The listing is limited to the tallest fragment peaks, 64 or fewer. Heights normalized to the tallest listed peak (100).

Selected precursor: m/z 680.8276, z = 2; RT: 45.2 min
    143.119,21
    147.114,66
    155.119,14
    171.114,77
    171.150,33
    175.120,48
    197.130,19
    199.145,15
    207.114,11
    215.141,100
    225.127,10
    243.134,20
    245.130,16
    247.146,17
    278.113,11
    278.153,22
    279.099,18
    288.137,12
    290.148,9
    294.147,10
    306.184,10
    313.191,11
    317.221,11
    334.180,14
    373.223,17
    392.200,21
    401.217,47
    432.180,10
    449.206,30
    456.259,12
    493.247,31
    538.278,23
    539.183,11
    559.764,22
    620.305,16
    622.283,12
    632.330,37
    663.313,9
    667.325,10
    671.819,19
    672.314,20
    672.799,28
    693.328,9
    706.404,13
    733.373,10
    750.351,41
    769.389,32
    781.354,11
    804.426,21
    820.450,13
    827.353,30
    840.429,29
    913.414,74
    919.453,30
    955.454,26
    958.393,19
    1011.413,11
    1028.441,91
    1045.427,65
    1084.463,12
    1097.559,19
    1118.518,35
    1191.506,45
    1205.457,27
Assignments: y1 (147.114) | y3 (317.221) | y6 (632.330) | y7 (769.389) | y8 (840.429) | y9 (955.454) | y10 (1118.518) | y10++ (559.764) | b2 (243.134) | b2-H2O (225.127) | a2 (215.141) | p-H2O++ (671.819) | p-NH3++ (672.314)
Putative peptide: EIYDAHGEEGLK
Estimated confidence: 0.99
Modifications: none | Elemental formula: C59H89N15O22 | Calculated monoisotopic mass: 1359.6307 Da | Measured neutral mass: 1359.641 Da

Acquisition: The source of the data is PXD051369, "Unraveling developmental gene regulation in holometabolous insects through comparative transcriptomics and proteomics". Derived from Bombyx mori. The sample: material: whole animal; time: egg, freshly laid (white); stage: egg. Peptides were generated by digestion with trypsin. Instrument: Orbitrap Exploris 480, HCD.